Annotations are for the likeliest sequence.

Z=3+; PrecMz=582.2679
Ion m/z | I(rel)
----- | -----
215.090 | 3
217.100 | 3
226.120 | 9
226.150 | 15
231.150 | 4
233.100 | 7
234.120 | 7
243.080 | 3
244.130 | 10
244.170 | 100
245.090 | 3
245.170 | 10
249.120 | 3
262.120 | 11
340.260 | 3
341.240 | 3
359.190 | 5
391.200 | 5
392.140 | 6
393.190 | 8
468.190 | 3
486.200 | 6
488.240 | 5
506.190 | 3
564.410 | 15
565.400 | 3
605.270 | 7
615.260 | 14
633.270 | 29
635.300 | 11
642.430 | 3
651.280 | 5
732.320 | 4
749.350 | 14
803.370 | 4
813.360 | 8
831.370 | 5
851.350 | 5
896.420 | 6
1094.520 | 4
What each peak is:
mz,ion
244.170,y2
359.190,y3
488.240,y4
635.300,y5
749.350,y6
896.420,y7
1094.520,y9
651.280,b5
732.320,y6-NH3
243.080,b2-H2O
486.200,b4-H2O
633.270,b5-H2O
831.370,b7-H2O
233.100,a2
244.130,int DK
262.120,int FN
391.200,int DKF
506.190,int NFED
First choice: EMDKFPTFNFEDPK, confident, 99%
Modified residues: none; Chemical formula: C80H113N17O25S; Calculated mass: 1743.7814 Da; Explained intensity: 63%; Bonds covered: 7 of 13; Protein match: ATP synthase peripheral stalk subunit F6, mitochondrial (Atp5pf, P21571); Position in protein: 86-99; Taxon: Rattus norvegicus; Termini: one end was not made by the enzyme

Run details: Source species: Rattus norvegicus. Digested with trypsin. Source instrument: Q Exactive HF-X.